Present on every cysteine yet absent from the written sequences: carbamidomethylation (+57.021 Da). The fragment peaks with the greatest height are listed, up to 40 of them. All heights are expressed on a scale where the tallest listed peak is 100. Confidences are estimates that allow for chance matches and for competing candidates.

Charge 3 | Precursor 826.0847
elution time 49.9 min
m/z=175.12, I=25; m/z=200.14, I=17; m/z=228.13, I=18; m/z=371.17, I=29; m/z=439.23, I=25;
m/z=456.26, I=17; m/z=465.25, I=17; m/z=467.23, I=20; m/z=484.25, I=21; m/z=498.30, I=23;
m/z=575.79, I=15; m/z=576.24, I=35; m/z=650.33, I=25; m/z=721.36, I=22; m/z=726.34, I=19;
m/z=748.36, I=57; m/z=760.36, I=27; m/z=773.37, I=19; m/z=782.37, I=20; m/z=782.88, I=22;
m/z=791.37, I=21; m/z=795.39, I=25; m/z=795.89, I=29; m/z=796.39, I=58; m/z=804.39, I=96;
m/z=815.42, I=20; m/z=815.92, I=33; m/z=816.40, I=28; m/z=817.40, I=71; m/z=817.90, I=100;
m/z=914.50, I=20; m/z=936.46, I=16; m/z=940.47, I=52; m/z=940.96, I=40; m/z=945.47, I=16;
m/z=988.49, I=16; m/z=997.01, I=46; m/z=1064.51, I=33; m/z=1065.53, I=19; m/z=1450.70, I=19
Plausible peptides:
1) AGQNIIGLQMGSNKGASQAGQNFGK (90%)
Modified residues: none | Molecular formula: C103H170N34O35S | Calculated mass: 2475.2289 Da | Mass error: +1.4 ppm | Explained intensity: 32% | Backbone bonds with an ion: 10 of 24 | Organism: Dreissena polymorpha
Fragment matches:
| m/z | ion |
|---|---|
| 465.25 | y4 |
| 650.33 | y6 +GQ |
| 721.36 | y7 +A |
| 936.46 | y9 +SQ |
| 1064.51 | y11 +GA |
| 1450.70 | y15 |
| 791.37 | y16^2 +M |
| 940.47 | y19^2 +GLQ |
| 997.01 | y20^2 +I |
| 371.17 | b4 |
| 484.25 | b5 +I |
| 782.37 | y16-18^2 |
| 988.49 | y20-17^2 |
| 467.23 | b5-17 |
| 456.26 | a5 |
| 782.88 | y16-18^2 13C |

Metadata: Source species: Dreissena polymorpha. The digestion used trypsin. The experiment used Q Exactive as its mass spectrometer.